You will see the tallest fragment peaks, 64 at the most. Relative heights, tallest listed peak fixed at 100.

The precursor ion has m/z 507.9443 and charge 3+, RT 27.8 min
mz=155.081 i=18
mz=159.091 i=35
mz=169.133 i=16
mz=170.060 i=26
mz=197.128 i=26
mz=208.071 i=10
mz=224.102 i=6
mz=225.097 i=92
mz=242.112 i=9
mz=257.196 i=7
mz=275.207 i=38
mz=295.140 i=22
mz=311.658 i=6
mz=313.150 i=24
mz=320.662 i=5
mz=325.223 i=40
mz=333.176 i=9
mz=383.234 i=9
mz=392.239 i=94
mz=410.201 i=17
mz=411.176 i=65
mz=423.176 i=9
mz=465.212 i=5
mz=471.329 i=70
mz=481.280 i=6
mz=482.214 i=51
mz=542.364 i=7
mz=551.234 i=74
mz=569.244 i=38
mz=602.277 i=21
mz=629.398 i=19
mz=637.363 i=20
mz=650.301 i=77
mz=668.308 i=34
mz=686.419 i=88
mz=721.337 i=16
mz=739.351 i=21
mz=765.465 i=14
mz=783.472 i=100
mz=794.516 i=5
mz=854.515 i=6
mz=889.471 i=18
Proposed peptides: {"SHWASVAPGSAPVKK": "99%"}
Mass error: +0.7 ppm | Matched intensity: 87% | Bonds covered: 11 of 14 | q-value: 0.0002 | Precursor neutral mass: 1520.811 Da | Peptide ends: one end was not made by the enzyme
Annotation:
155.081 → internal PG
159.091 → imm(W)
169.133 → internal PV-28
197.128 → internal PV
224.102 → internal PGS-18
225.097 → b(2)
242.112 → internal PGS
257.196 → y(2)-18
275.207 → y(2)
313.150 → internal APGS
325.223 → internal PVK
383.234 → y(8)-18^2
392.239 → y(8)^2
410.201 → internal PGSAP
411.176 → b(3)
471.329 → y(4)
482.214 → b(4)
542.364 → y(5)
551.234 → b(5)-18
569.244 → b(5)
629.398 → y(6)
650.301 → b(6)-18
668.308 → b(6)
686.419 → y(7)
721.337 → b(7)-18
739.351 → b(7)
765.465 → y(8)-18
783.472 → y(8)
854.515 → y(9)

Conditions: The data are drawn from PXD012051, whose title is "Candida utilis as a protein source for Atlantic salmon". Source organism: Salmo salar. Experimental condition: material: blood plasma. Proteins were subjected to digestion with trypsin. Measurements were performed with Q Exactive as the instrument.